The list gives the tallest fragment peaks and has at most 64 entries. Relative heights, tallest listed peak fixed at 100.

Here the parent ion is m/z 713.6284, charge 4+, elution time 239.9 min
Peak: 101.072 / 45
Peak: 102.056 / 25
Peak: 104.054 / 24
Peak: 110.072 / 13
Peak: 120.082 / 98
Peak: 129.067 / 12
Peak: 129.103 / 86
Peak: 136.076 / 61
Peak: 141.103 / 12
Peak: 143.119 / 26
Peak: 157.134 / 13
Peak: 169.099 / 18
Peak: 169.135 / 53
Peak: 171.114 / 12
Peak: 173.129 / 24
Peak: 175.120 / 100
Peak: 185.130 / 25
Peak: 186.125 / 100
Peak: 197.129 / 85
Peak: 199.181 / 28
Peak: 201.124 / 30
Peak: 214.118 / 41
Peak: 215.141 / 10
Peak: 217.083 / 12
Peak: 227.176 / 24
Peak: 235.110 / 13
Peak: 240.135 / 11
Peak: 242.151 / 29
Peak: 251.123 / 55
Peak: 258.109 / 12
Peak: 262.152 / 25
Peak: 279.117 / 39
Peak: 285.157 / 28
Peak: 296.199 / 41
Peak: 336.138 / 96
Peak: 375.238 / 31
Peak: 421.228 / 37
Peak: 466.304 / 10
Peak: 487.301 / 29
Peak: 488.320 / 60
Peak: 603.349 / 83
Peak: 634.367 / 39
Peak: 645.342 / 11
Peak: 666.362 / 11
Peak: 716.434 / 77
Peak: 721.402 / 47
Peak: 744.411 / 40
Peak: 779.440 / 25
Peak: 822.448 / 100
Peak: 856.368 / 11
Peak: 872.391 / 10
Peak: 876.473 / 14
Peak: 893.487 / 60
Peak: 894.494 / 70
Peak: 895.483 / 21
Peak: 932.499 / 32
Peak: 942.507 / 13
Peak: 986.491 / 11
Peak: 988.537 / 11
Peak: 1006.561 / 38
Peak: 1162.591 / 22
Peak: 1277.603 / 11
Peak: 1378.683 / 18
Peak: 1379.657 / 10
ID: MFGIPVVVAVNAFKTDTESELDLISR 0.99
Modifications: none; Molecular formula: C128H207N31O40S; Calculated mass: 2850.4837 Da; Intensity explained: 42%; Cleavages seen: 14 of 25; Measured neutral mass: 2850.484 Da; Order not fixed by the main ion series: M1-F2, I4-V6, V8-K14, T17-E18, S19-E20
Fragment ions:
E immonium	102.056
M immonium	104.054
F immonium	120.082
y1	175.120
a2	251.123
y2	262.152
b2	279.117
AVN internal	285.157
PVV internal	296.199
b3	336.138
y3	375.238
PVVVA internal	466.304
y4	488.320
y5	603.349
b6	645.342
y6	716.434
b7	744.411
b15-NH3++	779.440
y8	932.499
y10	1162.591
y11	1277.603
y12	1378.683

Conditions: organism=Homo sapiens. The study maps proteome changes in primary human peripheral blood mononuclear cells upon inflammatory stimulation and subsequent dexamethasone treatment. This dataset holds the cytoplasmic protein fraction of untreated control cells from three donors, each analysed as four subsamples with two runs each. Sample details: material: peripheral blood mononuclear cells; treatment: untreated control; extract: cytoplasmic proteins; method: LC-MS/MS, Q Exactive. Protein digestion was performed with trypsin. Dissociation method: HCD.